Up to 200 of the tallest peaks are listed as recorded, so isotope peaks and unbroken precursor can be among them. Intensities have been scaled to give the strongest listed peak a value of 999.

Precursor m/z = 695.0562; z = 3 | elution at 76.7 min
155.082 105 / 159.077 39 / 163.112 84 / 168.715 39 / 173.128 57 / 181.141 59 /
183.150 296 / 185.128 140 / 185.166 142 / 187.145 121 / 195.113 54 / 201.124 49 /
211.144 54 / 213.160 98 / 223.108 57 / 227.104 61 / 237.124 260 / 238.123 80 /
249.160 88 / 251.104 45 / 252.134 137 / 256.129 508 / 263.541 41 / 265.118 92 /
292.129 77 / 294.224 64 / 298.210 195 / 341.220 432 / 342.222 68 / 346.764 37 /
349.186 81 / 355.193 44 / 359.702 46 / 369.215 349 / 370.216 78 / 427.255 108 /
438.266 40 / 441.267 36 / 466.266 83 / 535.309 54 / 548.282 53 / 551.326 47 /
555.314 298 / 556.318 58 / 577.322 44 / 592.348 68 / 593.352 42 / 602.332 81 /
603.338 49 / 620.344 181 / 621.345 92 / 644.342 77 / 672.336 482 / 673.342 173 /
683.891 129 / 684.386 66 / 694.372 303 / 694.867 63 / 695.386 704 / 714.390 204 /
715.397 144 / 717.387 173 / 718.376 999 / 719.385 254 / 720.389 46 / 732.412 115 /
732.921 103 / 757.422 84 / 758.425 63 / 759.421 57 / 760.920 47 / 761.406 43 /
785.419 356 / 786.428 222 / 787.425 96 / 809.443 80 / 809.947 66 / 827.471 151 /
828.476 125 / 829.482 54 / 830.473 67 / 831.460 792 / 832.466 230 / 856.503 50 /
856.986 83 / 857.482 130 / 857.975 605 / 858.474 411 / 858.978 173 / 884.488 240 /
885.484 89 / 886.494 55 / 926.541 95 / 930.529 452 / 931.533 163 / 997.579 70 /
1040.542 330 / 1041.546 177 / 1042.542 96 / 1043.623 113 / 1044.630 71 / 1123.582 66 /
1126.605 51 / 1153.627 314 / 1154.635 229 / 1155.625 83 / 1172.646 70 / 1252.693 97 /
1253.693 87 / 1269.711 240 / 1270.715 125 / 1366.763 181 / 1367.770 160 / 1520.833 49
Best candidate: TGPLPPGPPPEIVIYQELR(+10)
Confidence: 0.99
Mods: a heavy SILAC label on R19
Chemical formula: C91[13C]6H153N19[15N]4O27
Calculated mass: 2082.1389 Da
Precursor error: +3.8 ppm
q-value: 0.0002
Source protein: Prostaglandin reductase 1 (PTGR1, Q14914)
Residues: 248-266
Residues the ladder does not order: T1-G2
Fragment annotation: 185.128 y1, 298.210 y2, 427.255 y3, 555.314 y4, 718.376 y5, 831.460 y6, 930.529 y7, 1043.623 y8, 1172.646 y9, 1269.711 y10, 1366.763 y11, 683.891 y11^2, 732.412 y12^2, 1520.833 y13, 760.920 y13^2, 809.443 y14^2, 857.975 y15^2, 159.077 b2, 256.129 b3, 369.215 b4, 466.266 b5, 620.344 b7, 717.387 b8, 1040.542 b11, 1153.627 b12, 1252.693 b13, 602.332 b7-H2O, 341.220 a4, 592.348 a7, 155.082 int GP, 183.150 int PL-CO, 185.166 int IV-CO, 195.113 int PP, 211.144 int PL, 213.160 int IV, 227.104 int PE, 252.134 int PPG, 292.129 int YQ, 349.186 int PPGP, 342.222 a4 13C, 370.216 b4 13C, 556.318 y4 13C, 593.352 a7 13C, 603.338 b7-H2O 13C, 621.345 b7 13C, 684.386 y11^2 13C, 719.385 y5 13C, 720.389 y5 13C2, 809.947 y14^2 13C, 832.466 y6 13C, 858.474 y15^2 13C, 858.978 y15^2 13C2, 931.533 y7 13C, 1041.546 b11 13C, 1042.542 b11 13C2, 1044.630 y8 13C, 1154.635 b12 13C, 1253.693 b13 13C, 1270.715 y10 13C, 1367.770 y11 13C

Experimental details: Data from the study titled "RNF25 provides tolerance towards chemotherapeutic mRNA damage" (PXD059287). Source organism: Homo sapiens. The sample: strain: HAP1; material: cells; dose: 5 µM; time: 4 hours; extract: diGly (ubiquitin remnant) peptide enrichment. The enzyme used for digestion was trypsin. Spectra were acquired by HCD fragmentation; the instrument was Q Exactive Plus.